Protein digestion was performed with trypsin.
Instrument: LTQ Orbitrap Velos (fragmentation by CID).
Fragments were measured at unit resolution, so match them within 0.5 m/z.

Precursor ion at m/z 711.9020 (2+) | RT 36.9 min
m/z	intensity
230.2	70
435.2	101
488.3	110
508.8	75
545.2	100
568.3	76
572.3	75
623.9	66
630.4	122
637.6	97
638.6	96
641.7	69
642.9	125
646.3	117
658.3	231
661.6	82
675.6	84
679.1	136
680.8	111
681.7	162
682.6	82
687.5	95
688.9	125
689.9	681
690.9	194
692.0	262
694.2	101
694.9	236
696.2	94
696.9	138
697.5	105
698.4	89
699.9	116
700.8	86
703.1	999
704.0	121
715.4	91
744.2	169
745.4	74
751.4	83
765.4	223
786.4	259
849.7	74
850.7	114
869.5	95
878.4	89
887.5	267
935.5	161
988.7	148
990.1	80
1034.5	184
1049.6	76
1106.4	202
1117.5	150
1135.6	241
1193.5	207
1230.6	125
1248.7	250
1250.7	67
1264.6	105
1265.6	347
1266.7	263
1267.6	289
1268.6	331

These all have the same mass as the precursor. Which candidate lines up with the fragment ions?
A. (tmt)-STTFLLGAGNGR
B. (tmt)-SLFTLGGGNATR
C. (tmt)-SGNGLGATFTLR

(C)

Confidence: near certain
Fragment matches: {"488.3": "b3", "545.2": "b4", "630.4": "a5", "658.3": "b5", "703.1": "p-18(2+)", "715.4": "b6", "765.4": "y7", "786.4": "b7", "869.5": "b8-18", "878.4": "y8", "887.5": "b8", "935.5": "y9", "1034.5": "b9", "1049.6": "y10", "1106.4": "y11", "1117.5": "b10-18", "1135.6": "b10", "1230.6": "b11-18", "1248.7": "b11"}